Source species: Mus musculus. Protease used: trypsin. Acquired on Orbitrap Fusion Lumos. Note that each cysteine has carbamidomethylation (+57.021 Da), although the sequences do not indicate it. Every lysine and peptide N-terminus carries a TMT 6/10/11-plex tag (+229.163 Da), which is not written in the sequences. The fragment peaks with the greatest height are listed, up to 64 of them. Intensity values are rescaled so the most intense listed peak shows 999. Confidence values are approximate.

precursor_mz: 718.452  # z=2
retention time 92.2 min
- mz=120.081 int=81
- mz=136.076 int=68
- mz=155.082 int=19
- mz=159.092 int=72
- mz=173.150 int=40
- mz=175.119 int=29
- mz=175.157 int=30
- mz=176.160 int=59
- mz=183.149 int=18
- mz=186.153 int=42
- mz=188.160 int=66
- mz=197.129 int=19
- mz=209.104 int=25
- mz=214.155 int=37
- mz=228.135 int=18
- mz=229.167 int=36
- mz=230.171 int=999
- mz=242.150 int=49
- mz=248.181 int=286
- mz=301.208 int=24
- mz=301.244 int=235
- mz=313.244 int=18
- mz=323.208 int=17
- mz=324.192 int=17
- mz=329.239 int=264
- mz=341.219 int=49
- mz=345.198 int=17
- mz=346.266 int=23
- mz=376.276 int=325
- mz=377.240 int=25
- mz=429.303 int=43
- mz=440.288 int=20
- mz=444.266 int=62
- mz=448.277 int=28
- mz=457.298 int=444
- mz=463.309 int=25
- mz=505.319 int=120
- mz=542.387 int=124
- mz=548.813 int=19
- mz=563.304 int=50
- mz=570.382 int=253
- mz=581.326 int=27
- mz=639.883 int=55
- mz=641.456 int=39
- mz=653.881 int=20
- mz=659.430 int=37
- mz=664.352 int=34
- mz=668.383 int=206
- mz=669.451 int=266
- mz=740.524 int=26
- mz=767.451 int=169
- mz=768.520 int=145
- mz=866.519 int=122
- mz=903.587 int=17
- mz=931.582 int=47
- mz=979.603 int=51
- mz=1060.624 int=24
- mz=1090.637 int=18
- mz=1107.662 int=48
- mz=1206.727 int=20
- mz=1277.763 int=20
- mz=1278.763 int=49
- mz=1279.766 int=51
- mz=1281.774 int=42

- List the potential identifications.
  VQIVVYEK
Estimated probability: 0.99
Other candidates: none

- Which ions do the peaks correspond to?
  230.171 whole tag
457.298 b2
376.276 y1
669.451 b4
329.239 b1
570.382 b3
301.244 a1
668.383 y3
767.451 y4
768.520 b5
542.387 a3
866.519 y5
505.319 y2
136.076 imm. Y
979.603 y6
242.150 internal QI
341.219 internal QIV
1107.662 y7
931.582 b6
429.303 a2
641.456 a4
214.155 internal QI-28
740.524 a5
1060.624 b7
440.288 internal QIVV
1090.637 y7-17
903.587 a6

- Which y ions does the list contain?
  y1, y2, y3, y4, y5, y6 and y7.

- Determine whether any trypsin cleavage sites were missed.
  No site was missed.